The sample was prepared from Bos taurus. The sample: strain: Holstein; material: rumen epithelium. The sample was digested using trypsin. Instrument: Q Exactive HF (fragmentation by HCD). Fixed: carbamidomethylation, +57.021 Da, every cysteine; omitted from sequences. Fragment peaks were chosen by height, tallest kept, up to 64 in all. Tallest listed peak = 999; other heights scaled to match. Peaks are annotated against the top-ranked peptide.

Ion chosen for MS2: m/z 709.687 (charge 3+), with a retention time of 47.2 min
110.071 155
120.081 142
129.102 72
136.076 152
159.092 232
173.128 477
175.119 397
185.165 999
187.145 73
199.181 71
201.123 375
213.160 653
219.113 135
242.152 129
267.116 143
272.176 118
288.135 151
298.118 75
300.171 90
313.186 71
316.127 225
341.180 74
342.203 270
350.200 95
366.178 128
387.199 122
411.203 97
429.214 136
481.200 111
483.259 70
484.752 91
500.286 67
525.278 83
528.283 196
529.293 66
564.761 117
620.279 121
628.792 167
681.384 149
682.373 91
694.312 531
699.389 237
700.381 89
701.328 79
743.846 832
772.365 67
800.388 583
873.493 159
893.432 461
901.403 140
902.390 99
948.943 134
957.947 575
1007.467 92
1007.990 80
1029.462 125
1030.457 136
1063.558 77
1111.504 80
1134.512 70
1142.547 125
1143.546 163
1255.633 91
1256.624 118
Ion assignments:
mz,ion
159.092,imm W
175.119,y1
185.165,a2
213.160,b2
272.176,int(WI-CO)
288.135,int(EW-CO)
298.118,int(EW-H2O)
300.171,int(WI)
316.127,int(EW)
342.203,b3
350.200,y6²⁺
387.199,y3
411.203,int(EWI-H2O)
429.214,int(EWI)
484.752,y9²⁺
500.286,a4
525.278,int(PDVGR)
528.283,b4
564.761,y10²⁺
620.279,y11-NH3²⁺
628.792,y11²⁺
681.384,y6-H2O
694.312,y12²⁺
699.389,y6
743.846,y13²⁺
800.388,y14²⁺
893.432,y15²⁺
948.943,y16-H2O²⁺
957.947,y16²⁺
1111.504,y10-NH3
1142.547,b9-NH3
1143.546,b9-NH3 isotope
Potential peptides:
1. LVEWIVMQCGPDVGRPDR, confident
Matched intensity: 68%; Backbone bonds with an ion: 11 of 17; Species: Bos taurus; Measured neutral mass: 2126.039 Da; Stretches of unproven order: L1-V2, G10-D12, V13-R15, P16-D17